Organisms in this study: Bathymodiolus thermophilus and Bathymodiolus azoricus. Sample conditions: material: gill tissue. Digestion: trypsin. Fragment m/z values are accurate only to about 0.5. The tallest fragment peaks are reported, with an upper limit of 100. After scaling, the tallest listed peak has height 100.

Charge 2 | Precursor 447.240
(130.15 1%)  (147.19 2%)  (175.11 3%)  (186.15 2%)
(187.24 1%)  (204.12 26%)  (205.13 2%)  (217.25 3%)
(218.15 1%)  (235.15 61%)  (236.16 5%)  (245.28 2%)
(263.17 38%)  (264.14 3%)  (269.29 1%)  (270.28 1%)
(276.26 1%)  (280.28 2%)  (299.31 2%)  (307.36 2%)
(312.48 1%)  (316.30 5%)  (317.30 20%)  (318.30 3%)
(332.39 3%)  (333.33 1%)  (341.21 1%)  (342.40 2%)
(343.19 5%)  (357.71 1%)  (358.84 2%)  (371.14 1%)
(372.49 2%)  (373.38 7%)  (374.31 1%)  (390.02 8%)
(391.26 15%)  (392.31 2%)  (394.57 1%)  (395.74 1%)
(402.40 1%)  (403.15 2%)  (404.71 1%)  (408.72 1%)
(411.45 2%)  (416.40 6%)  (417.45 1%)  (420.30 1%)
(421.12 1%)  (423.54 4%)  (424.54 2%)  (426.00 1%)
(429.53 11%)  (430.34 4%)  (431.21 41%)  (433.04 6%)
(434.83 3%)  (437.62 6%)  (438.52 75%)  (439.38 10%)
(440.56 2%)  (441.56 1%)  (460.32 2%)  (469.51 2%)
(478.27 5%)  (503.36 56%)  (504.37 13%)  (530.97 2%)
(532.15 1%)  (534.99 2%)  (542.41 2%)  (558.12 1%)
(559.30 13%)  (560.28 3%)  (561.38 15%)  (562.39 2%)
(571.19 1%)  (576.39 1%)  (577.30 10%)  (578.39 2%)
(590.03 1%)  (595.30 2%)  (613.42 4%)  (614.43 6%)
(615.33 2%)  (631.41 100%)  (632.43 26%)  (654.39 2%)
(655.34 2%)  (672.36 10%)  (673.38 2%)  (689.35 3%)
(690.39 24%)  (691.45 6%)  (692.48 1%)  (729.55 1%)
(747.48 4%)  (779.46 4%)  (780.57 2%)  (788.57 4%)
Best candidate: DFQSVIGK - very high
PTMs: none
Chemical formula: C40H64N10O13
Calculated monoisotopic mass: 892.4654 Da
Precursor neutral mass: 892.465 Da
Fragment ions: 147.19 [y1], 204.12 [y2], 317.30 [y3], 416.40 [y4], 503.36 [y5], 631.41 [y6], 263.17 [b2], 391.26 [b3], 478.27 [b4], 577.30 [b5], 690.39 [b6], 747.48 [b7], 299.31 [y3-H2O], 613.42 [y6-H2O], 614.43 [y6-NH3], 559.30 [b5-H2O], 672.36 [b6-H2O], 235.15 [a2], 438.52 [parent-H2O²⁺], 392.31 [b3 isotope], 417.45 [y4 isotope], 504.37 [y5 isotope], 578.39 [b5 isotope], 615.33 [y6-NH3 isotope], 632.43 [y6 isotope], 691.45 [b6 isotope]